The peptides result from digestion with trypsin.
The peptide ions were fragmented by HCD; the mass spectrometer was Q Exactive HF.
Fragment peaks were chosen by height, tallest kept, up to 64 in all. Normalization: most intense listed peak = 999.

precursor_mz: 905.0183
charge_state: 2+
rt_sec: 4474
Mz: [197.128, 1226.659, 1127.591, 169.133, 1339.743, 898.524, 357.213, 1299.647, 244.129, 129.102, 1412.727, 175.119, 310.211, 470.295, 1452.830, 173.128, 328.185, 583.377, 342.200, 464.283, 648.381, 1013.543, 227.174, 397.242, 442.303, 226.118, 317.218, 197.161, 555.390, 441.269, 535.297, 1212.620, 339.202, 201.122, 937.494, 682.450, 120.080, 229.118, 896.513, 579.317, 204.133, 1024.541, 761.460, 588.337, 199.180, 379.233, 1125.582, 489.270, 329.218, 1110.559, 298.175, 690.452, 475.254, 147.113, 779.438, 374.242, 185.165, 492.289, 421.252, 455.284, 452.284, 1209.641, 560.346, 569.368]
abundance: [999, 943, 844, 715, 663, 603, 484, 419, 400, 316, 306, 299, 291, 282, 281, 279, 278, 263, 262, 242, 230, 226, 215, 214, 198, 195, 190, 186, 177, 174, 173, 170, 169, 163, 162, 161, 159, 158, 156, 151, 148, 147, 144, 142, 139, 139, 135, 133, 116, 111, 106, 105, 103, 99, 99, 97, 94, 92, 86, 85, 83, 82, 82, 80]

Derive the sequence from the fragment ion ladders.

With m/z 905.0183 and charge 2+, the precursor has a neutral mass of 1808.022 Da.

y series (read from the C-terminus; start 19.018, water plus a proton):
y1 175.119: +156.101 = R
y3 421.252: +246.133 = a gap that fits F + V (order open)
y4 535.297: +114.045 = N
y5 648.381: +113.084 = L/I
y6 761.460: +113.079 = L/I
y7 898.524: +137.064 = H
y8 1013.543: +115.019 = D
y9 1127.591: +114.048 = N
y10 1226.659: +99.068 = V
y11 1339.743: +113.084 = L/I
y12 1452.830: +113.087 = L/I
Last y ion to MH+: 356.20 = an unassigned stretch

b ions: N-terminus first, starting mass one proton (1.007):
b2 244.129: +243.122 = a gap that fits D + K, or R + S (order open)
b3 357.213: +113.084 = L/I
b4 470.295: +113.082 = L/I
b5 583.377: +113.082 = L/I
b6 682.450: +99.073 = V

Together the steps give [243.122]LLLVNDHLLN[246.133]R, with each open stretch written as its mass. Any L could be I.

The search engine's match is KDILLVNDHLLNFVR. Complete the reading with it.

KD accounts for the 243.122 gap (calc. 243.122).
FV accounts for the 246.133 gap (calc. 246.137).
Total: 1808.031 Da calculated, 1808.022 Da from the precursor.

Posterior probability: 99%
Fragment assignments:
1226.66	y10
1127.59	y9
1339.74	y11
898.52	y7
357.21	b3
244.13	b2
175.12	y1
470.30	b4
1452.83	y12
583.38	b5
342.20	DIL internal
648.38	y5
1013.54	y8
227.17	IL internal
442.30	a4
226.12	b2-H2O
535.30	y4
339.20	b3-H2O
682.45	b6
120.08	imm F
229.12	DI internal
896.51	precursor-NH3(2+)
761.46	y6
199.18	IL-CO internal
329.22	a3
1110.56	y9-NH3
421.25	y3
455.28	DILL internal
452.28	b4-H2O
1209.64	y10-NH3
Further peaks fit a co-eluting peptide: SIPVISSTSSASLSTLMK, 2+, precursor 904.98. Ions: y1 147.11, b2 201.12, b3 298.18, b4 397.24, y5 579.32, y9 937.49, y11 1125.58, y13 1299.65, y14 1412.73